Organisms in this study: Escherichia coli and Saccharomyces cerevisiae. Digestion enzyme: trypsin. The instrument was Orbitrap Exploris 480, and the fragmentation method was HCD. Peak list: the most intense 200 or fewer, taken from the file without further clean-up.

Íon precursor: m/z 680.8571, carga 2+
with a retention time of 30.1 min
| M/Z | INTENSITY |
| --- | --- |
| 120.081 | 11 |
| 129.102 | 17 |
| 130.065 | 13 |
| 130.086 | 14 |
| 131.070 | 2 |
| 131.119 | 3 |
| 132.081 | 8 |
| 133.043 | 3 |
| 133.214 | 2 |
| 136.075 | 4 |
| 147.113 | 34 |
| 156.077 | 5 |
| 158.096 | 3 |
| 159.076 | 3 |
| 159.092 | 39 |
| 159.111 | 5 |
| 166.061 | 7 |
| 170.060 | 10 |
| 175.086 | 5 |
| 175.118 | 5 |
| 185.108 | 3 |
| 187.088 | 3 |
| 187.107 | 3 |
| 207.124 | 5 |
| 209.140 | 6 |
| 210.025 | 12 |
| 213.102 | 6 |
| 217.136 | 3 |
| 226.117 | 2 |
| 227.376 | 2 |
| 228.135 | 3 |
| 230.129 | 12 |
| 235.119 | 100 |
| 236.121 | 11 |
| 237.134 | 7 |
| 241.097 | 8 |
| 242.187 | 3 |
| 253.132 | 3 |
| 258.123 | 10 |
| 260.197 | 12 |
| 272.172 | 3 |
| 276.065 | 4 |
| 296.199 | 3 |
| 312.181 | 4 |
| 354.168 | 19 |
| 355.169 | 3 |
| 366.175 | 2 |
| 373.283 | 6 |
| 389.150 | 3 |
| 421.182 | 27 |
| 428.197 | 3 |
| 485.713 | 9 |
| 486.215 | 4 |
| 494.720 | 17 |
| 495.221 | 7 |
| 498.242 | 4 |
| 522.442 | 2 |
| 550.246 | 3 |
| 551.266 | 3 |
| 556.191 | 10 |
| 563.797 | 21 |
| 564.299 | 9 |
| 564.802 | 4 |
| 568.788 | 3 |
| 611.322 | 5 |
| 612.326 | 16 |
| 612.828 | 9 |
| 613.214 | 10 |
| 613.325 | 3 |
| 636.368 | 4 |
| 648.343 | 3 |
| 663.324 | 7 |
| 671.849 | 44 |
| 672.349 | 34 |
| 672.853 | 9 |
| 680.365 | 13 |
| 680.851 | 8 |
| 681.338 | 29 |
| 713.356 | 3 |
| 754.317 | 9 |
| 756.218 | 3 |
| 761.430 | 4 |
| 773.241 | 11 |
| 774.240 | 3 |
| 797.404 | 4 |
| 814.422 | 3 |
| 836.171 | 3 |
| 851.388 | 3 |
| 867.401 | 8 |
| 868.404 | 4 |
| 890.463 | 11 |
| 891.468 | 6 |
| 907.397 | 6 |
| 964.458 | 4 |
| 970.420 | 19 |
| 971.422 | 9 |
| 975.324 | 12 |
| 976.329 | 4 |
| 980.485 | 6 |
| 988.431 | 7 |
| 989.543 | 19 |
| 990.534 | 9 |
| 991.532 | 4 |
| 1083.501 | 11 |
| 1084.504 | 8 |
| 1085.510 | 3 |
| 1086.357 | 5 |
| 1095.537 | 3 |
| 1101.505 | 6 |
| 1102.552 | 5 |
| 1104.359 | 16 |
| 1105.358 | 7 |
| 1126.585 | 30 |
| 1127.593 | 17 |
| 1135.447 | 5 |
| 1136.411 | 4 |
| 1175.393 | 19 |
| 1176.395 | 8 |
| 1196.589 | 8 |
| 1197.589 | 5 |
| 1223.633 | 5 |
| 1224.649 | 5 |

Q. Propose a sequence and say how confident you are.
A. HPHVELC(cam)DLLK 0.99

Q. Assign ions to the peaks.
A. 147.11: y1 | 260.20: y2 | 373.28: y3 | 648.34: y5 | 761.43: y6 | 890.46: y7 | 989.54: y8 | 1126.59: y9 | 563.80: y9^2+ | 1223.63: y10 | 612.33: y10^2+ | 235.12: b2 | 988.43: b8 | 494.72: b8^2+ | 1101.51: b9 | 551.27: b9^2+ | 129.10: y1-H2O | 130.09: y1-NH3 | 242.19: y2-H2O | 354.17: b3-H2O | 428.20: b7-H2O^2+ | 970.42: b8-H2O | 485.71: b8-H2O^2+ | 1083.50: b9-H2O | 1196.59: b10-H2O | 207.12: a2 | 671.85: prec-H2O^2+ | 680.85: prec^2+ | 209.14: int(HV-CO) | 237.13: int(HV) | 276.07: int(C(cam)D) | 366.18: int(HVE) | 389.15: int(LC(cam)D) | 133.04: imm(C(cam)) | 236.12: b2 iso1 | 355.17: b3-H2O iso1 | 486.22: b8-H2O^2+ iso1 | 495.22: b8^2+ iso1 | 564.30: y9^2+ iso1 | 564.80: y9^2+ iso2 | 612.83: y10^2+ iso1 | 613.33: y10^2+ iso2 | 672.35: prec-H2O^2+ iso1 | 672.85: prec-H2O^2+ iso2 | 891.47: y7 iso1 | 971.42: b8-H2O iso1 | 1084.50: b9-H2O iso1 | 1085.51: b9-H2O iso2 | 1127.59: y9 iso1 | 1197.59: b10-H2O iso1

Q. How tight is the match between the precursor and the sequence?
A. Since the calculated m/z is 680.8557, the error works out to +2.0 ppm.